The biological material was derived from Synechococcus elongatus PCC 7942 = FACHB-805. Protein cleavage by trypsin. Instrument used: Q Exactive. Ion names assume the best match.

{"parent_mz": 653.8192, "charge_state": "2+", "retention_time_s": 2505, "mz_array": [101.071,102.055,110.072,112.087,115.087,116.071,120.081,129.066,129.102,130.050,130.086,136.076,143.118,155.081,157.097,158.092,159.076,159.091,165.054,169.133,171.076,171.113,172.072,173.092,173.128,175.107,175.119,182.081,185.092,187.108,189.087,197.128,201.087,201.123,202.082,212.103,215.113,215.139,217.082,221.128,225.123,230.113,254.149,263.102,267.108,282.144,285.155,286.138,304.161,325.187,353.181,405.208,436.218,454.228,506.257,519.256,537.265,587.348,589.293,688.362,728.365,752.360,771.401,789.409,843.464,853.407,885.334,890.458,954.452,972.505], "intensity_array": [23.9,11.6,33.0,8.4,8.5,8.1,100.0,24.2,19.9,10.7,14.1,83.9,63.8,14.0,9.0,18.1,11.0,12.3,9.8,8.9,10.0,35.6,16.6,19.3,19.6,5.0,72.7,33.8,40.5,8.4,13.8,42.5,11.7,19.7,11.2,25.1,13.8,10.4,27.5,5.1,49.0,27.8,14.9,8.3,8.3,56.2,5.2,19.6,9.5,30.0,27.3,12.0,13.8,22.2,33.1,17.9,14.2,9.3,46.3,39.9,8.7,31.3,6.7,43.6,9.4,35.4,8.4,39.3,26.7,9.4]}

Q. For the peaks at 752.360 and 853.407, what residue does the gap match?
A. Gap of 101.047 observed, consistent with residue mass 101.048 for threonine (T).

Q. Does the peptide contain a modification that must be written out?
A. Yes, the following: cyclisation to pyroglutamate on the N-terminus and oxidation on M8.

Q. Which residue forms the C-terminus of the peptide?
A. Arginine (R).

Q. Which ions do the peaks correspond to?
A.
175.119 y1
304.161 y2
405.208 y3
506.257 y4
752.360 y6
853.407 y7
954.452 y8
225.123 b2
282.144 b3
353.181 b4
454.228 b5
158.092 y1-NH3
688.362 y6-CH4SO
789.409 y7-CH4SO
890.458 y8-CH4SO
589.293 y11-H2O 2+
436.218 b5-H2O
537.265 b6-H2O
197.128 a2
254.149 a3
325.187 a4
212.103 int GAT-H2O
230.113 int GAT
101.071 Imm-Q
102.055 Imm-E
112.087 Imm-R-NH3

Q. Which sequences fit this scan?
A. (pyro)-QIGATTVM(ox)TTER [99%]

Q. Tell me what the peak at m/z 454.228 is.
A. The identity of the m/z 454.228 peak is b5: the first 5 residues (QIGAT), charge 1+.